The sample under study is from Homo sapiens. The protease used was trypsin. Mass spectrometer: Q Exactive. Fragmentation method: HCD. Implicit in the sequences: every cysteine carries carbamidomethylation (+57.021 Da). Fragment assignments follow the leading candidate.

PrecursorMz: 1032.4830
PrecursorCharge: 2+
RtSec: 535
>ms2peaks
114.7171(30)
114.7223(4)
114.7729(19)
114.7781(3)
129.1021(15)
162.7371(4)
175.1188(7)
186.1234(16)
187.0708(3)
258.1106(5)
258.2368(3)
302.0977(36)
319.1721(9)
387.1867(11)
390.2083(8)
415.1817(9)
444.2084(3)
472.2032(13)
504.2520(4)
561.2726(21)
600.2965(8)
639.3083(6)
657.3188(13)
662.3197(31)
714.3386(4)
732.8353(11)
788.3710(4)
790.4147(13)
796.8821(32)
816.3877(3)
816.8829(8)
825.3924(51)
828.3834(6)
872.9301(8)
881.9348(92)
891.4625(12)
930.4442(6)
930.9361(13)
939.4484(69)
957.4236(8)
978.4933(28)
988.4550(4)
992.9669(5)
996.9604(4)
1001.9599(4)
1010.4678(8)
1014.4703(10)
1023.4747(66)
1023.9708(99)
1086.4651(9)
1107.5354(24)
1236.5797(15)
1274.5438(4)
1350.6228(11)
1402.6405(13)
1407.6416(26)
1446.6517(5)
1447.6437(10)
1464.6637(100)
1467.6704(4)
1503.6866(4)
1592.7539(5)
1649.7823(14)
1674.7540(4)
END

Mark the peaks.
- y1, 175.12
- int. GK, 186.12
- b2, 187.07
- b3, 302.10
- y3, 319.17
- a4, 387.19
- y4, 390.21
- b4, 415.18
- a5, 444.21
- b5, 472.20
- y5, 504.25
- y6, 561.27
- b6, 600.30
- b7-H2O, 639.31
- b7, 657.32
- y7, 662.32
- b8, 714.34
- y15++, 732.84
- y16-NH3++, 788.37
- y8, 790.41
- y16++, 796.88
- y17-H2O++, 816.39
- y17-NH3++, 816.88
- y17++, 825.39
- b9, 828.38
- y18-H2O++, 872.93
- y18++, 881.93
- y9, 891.46
- y19-H2O++, 930.44
- y19-NH3++, 930.94
- y19++, 939.45
- b10, 957.42
- y10, 978.49
- y20-NH3++, 988.46
- y20++, 996.96
- precursor-H2O++, 1023.47
- precursor-NH3++, 1023.97
- b11, 1086.47
- y11, 1107.54
- y12, 1236.58
- b13, 1274.54
- y13, 1350.62
- b14, 1402.64
- y14, 1407.64
- y15-H2O, 1446.65
- y15-NH3, 1447.64
- y15, 1464.66
- b15, 1503.69
- y16, 1592.75
- y17, 1649.78
- b17, 1674.75

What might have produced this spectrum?
ADDLGKGGNEESTKTGNAGSR
Reliability: 99%

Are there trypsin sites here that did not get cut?
Missed after K6 and K14; count 2.

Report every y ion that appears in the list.
y1, y3, y4, y5, y6, y7, y8, y9, y10, y11, y12, y13, y14, y15, y16, y17, y18, y19 and y20.